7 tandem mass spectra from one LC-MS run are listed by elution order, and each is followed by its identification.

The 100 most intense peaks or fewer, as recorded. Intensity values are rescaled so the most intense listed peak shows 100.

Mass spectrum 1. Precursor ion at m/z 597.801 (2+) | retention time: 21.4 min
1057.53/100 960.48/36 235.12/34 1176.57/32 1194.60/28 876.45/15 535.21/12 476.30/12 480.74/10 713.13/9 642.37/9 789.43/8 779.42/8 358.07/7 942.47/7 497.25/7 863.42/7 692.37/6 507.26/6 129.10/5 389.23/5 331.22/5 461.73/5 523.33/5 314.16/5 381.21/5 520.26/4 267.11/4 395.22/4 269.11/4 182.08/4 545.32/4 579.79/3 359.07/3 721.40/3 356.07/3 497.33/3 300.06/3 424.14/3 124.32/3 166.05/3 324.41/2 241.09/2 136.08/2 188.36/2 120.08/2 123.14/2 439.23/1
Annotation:
182.08 → y1+ +Y
269.11 → y2+ +S
535.21 → y4+ +HE
863.42 → y7+ +SIK
960.48 → y8+ +P
480.74 → y8++
1057.53 → y9+ +P
235.12 → b2+ +HP
507.26 → b9++
942.47 → y8-H2O+
520.26 → y9-H2O++
314.16 → b3-H2O+
642.37 → b6-H2O+
779.42 → b7-H2O+
267.11 → int(HE)
523.33 → int(PPSIK)
692.37 → int(PSIKHE)
136.08 → imm(Y)
Peptide: HPPSIKHESY
Conf.: firm
Chemical formula: C54H79N15O16; Share of listed intensity explained: 58%

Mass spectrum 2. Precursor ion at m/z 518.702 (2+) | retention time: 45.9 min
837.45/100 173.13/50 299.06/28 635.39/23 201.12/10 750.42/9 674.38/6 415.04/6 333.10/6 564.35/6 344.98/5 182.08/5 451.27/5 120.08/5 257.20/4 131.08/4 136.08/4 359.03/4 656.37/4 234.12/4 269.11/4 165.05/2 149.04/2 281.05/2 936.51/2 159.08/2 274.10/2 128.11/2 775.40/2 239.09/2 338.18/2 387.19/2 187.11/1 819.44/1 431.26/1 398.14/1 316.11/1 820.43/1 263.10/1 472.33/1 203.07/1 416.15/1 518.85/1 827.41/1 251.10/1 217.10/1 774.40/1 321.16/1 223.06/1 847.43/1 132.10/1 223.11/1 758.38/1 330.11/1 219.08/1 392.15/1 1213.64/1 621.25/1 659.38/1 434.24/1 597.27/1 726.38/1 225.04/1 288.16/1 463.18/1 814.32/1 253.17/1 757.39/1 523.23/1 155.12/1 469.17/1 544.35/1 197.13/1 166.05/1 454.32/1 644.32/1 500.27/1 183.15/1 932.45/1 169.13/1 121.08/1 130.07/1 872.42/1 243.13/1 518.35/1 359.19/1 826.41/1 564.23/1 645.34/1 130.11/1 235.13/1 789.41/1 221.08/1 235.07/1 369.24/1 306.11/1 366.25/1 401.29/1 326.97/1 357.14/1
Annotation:
182.08 → y1+ +Y
269.11 → y2+ +S
416.15 → y3+ +M[Oxidation]
159.08 → b2+ +SA
621.25 → b6+
251.10 → y2-H2O+
398.14 → y3-H2O+
469.17 → y4-H2O+
814.32 → y7-CH4SO+
131.08 → a2+
136.08 → imm(Y)
Peptide: SAFDEAM[Oxidation]SY
Conf.: good
Chemical formula: C44H61N9O18S; Share of listed intensity explained: 7%
Likely interfering peptide: TVSDAILRY, 2+, precursor 519.29. Ions: b2+ 201.12, b3+ 288.16, y2+ 338.18, y3+ 451.27, y4+ 564.35, y5+ 635.39, y6+ 750.42, y7+ 837.45, y8+ 936.51

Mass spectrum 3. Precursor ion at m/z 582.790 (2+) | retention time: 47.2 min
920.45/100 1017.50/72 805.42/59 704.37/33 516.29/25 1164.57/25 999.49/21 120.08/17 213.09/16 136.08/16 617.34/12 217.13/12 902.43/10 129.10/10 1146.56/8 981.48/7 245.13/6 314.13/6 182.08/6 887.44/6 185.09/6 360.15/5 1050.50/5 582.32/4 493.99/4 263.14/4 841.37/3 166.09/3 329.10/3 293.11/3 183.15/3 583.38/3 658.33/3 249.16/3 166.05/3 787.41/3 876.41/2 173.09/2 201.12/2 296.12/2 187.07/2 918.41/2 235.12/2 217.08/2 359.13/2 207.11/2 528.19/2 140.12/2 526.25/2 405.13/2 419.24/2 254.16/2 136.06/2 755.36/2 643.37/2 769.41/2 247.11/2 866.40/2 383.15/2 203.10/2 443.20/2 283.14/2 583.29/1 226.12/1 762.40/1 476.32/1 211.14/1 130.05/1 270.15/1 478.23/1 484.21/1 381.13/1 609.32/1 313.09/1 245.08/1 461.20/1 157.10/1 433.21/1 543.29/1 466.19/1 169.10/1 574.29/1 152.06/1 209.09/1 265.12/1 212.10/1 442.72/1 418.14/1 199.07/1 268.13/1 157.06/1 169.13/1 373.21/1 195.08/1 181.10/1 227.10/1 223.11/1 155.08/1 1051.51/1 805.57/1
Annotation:
166.09 → y1+ +F
263.14 → y2+ +P
419.24 → y3+ +R
516.29 → y4+ +P
617.34 → y5+ +T
704.37 → y6+ +S
805.42 → y7+ +T
920.45 → y8+ +D
1017.50 → y9+ +P
245.13 → b2+ +FP
360.15 → b3+ +D
461.20 → b4+ +T
902.43 → b8+
999.49 → b9+ +P
787.41 → y7-H2O+
442.72 → b8-H2O++
981.48 → b9-H2O+
217.13 → a2+
433.21 → a4+
1164.57 → prec+
185.09 → int(PD-CO)
199.07 → int(DT-H2O)
213.09 → int(PD)
217.08 → int(DT)
254.16 → int(PR)
296.12 → int(PDT-H2O)
314.13 → int(PDT)
Peptide: FPDTSTPRPF
Conf.: firm
Chemical formula: C54H77N13O16; Share of listed intensity explained: 71%

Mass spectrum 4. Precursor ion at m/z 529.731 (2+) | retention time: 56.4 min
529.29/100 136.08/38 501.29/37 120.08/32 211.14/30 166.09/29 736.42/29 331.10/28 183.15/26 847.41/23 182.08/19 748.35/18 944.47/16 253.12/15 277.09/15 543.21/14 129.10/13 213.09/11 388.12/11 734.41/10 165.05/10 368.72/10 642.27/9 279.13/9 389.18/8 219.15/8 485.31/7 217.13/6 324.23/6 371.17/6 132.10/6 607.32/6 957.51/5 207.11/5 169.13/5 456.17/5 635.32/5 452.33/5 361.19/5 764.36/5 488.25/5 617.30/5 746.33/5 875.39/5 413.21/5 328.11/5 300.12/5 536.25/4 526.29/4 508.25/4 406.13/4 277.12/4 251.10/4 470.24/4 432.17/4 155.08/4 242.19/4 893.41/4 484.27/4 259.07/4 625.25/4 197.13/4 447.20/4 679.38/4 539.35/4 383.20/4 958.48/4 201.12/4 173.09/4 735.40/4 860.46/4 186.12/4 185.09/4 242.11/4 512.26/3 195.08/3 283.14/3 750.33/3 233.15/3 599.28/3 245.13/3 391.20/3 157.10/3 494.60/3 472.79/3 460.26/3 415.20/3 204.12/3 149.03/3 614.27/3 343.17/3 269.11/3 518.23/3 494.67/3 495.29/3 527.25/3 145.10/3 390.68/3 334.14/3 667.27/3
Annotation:
245.13 → b2+ +FP
389.18 → b4+ +GS
536.25 → b5+ +F
635.32 → b6+ +V
764.36 → b7+ +E
893.41 → b8+ +E
277.09 → y2-H2O+
406.13 → y3-H2O+
750.33 → y7-CH4SO+
371.17 → b4-H2O+
518.23 → b5-H2O+
617.30 → b6-H2O+
875.39 → b8-H2O+
217.13 → a2+
361.19 → a4+
508.25 → a5+
607.32 → a6+
Peptide: FPGSFVEEM[Oxidation]
Conf.: good
Chemical formula: C48H67N9O16S; Share of listed intensity explained: 11%

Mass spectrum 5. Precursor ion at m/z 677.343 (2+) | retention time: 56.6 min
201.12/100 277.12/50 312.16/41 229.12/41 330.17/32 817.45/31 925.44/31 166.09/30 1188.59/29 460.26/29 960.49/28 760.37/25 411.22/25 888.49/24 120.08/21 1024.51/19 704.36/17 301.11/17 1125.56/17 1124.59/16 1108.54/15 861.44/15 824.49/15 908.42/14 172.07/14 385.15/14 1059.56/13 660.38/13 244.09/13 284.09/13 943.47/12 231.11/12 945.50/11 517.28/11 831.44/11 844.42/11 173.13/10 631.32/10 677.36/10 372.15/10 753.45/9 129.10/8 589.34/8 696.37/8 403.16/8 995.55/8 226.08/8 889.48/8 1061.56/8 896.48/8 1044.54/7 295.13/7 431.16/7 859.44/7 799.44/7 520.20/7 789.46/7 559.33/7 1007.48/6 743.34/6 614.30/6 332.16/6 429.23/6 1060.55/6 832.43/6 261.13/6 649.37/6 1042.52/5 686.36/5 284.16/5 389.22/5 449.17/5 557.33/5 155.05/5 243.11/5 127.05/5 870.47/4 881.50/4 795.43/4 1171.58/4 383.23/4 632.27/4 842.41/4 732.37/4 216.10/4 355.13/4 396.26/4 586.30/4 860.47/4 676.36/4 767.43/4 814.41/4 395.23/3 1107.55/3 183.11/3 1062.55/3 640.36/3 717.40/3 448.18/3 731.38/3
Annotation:
166.09 → y1+ +F
295.13 → y2+ +E
925.44 → y8+
1024.51 → y9+ +V
1125.56 → y10+ +T
229.12 → b2+ +DL
330.17 → b3+ +T
429.23 → b4+ +V
557.33 → b5+ +K
704.36 → b6+ +M[Oxidation]
817.45 → b7+ +L
888.49 → b8+ +A
945.50 → b9+ +G
1059.56 → b10+ +N
1188.59 → b11+ +E
277.12 → y2-H2O+
448.18 → y4-H2O+
449.17 → y4-NH3+
520.20 → y5-NH3+
908.42 → y8-NH3+
1007.48 → y9-NH3+
1061.56 → y10-CH4SO+
1107.55 → y10-H2O+
1108.54 → y10-NH3+
312.16 → b3-H2O+
411.22 → b4-H2O+
640.36 → b6-CH4SO+
686.36 → b6-H2O+
753.45 → b7-CH4SO+
799.44 → b7-H2O+
824.49 → b8-CH4SO+
870.47 → b8-H2O+
881.50 → b9-CH4SO+
995.55 → b10-CH4SO+
1042.52 → b10-NH3+
1124.59 → b11-CH4SO+
201.12 → a2+
789.46 → a7+
172.07 → int(GN)
216.10 → int(NE-CO)
226.08 → int(NE-H2O)
243.11 → int(AGN)
244.09 → int(NE)
261.13 → int(M[Oxidation]L)
301.11 → int(GNE)
332.16 → int(M[Oxidation]LA)
372.15 → int(AGNE)
389.22 → int(KM[Oxidation]L)
460.26 → int(KM[Oxidation]LA)
Peptide: DLTVKM[Oxidation]LAGNEF
Conf.: firm
Chemical formula: C59H96N14O20S; Share of listed intensity explained: 66%

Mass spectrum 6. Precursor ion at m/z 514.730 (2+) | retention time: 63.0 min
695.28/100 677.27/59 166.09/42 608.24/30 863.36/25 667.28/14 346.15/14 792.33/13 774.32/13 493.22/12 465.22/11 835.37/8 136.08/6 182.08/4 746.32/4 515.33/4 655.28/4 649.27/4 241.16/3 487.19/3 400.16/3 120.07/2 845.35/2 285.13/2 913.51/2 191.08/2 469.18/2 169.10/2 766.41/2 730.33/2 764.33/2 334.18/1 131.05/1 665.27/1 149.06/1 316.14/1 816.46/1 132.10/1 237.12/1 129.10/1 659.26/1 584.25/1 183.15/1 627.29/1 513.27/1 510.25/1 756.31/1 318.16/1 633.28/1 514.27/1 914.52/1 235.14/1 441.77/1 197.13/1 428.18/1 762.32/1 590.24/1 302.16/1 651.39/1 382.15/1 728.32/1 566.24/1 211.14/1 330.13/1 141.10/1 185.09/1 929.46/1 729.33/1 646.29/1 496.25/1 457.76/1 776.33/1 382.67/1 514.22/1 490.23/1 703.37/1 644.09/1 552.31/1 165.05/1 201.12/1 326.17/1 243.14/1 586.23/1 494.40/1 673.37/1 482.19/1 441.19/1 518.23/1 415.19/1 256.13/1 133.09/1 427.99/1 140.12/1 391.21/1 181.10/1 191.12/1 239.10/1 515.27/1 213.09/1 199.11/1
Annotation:
166.09 → y1+ +F
237.12 → y2+ +A
334.18 → y3+ +P
346.15 → b3+ +[Gln->pyro-Glu]-QPH
493.22 → b4+ +F
608.24 → b5+ +D
695.28 → b6+ +S
792.33 → b7+ +P
863.36 → b8+ +A
518.23 → y5-H2O+
191.08 → b2-H2O+
590.24 → b5-H2O+
677.27 → b6-H2O+
774.32 → b7-H2O+
845.35 → b8-H2O+
181.10 → a2+
318.16 → a3+
465.22 → a4+
667.28 → a6+
764.33 → a7+
835.37 → a8+
141.10 → int(PA-CO)
169.10 → int(PA)
185.09 → int(SP)
256.13 → int(SPA)
285.13 → int(HF)
400.16 → int(HFD)
487.19 → int(HFDS)
584.25 → int(PHFDS)
Peptide: [Gln->pyro-Glu]-QPHFDSPAF
Conf.: firm
Chemical formula: C49H61N11O14; Share of listed intensity explained: 81%

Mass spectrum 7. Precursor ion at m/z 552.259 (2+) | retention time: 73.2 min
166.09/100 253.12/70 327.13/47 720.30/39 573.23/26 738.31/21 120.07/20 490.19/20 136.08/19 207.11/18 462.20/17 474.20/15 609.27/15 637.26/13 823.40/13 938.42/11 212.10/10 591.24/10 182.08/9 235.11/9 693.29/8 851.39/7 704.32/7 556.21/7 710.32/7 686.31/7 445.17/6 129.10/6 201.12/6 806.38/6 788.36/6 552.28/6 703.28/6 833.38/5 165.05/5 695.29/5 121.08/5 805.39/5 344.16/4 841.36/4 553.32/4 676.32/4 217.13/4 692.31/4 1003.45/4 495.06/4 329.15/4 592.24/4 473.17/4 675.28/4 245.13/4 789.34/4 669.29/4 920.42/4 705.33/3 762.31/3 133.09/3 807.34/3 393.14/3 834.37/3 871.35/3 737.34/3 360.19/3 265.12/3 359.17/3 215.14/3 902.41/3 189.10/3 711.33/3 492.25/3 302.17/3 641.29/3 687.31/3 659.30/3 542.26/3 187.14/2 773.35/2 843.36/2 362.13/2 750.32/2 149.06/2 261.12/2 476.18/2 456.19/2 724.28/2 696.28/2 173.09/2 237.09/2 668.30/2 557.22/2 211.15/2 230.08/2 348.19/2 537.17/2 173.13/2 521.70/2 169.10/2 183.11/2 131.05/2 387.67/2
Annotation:
166.09 → y1+ +F
253.12 → y2+ +S
245.13 → b2+ +FP
359.17 → b3+ +N
474.20 → b4+ +D
637.26 → b5+ +Y
738.31 → b6+ +T
851.39 → b7+ +L
938.42 → b8+ +S
235.11 → y2-H2O+
348.19 → y3-H2O+
456.19 → b4-H2O+
720.30 → b6-H2O+
833.38 → b7-H2O+
834.37 → b7-NH3+
920.42 → b8-H2O+
217.13 → a2+
609.27 → a5+
710.32 → a6+
823.40 → a7+
173.13 → int(LS-CO)
183.11 → int(LS-H2O)
187.14 → int(TL-CO)
201.12 → int(LS)
212.10 → int(PN)
215.14 → int(TL)
230.08 → int(ND)
265.12 → int(YT)
302.17 → int(TLS)
327.13 → int(PND)
393.14 → int(NDY)
490.19 → int(PNDY)
591.24 → int(PNDYT)
136.08 → imm(Y)
592.24 → int(PNDYT) isotope
Peptide: FPNDYTLSF
Conf.: firm
Chemical formula: C53H70N10O16; Share of listed intensity explained: 61%

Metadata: The specimen is from Homo sapiens. Experimental condition: strain: C1R.B*35:01; material: B-lymphoblastoid cells; genotype: transfected with HLA-B*35:01; treatment: uninfected; extract: HLA class I peptides immunopurified with W6/32 antibody; fraction: pool 8. The peptides were analyzed without enzymatic digestion. Measured on Q Exactive.